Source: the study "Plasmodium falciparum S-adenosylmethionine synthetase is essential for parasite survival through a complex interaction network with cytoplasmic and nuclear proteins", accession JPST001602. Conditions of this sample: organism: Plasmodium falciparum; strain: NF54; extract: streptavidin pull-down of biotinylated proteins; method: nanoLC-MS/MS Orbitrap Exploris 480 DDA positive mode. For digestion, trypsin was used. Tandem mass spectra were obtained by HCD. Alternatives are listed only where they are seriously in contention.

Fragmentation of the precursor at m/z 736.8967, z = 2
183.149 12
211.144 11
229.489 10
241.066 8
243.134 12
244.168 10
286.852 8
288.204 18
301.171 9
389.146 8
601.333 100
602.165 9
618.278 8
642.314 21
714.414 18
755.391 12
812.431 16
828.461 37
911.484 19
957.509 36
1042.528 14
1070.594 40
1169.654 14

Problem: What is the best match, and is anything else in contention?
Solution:
  GVM[Oxidation]VLENIPSELR (99%)

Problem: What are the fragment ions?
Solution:
183.149  int IP-CO
211.144  int IP
243.134  int LE
288.204  y2
601.333  y5
714.414  y6
828.461  y7
957.509  y8
1070.594  y9
1169.654  y10

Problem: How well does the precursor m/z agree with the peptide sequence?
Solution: That is an error of +5.7 ppm, since the calculated m/z is 736.8925.

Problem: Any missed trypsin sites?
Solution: The peptide contains none.

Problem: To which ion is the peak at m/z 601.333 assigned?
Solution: m/z 601.333 is due to y5, that is, the last 5 residues (PSELR), charge 1+.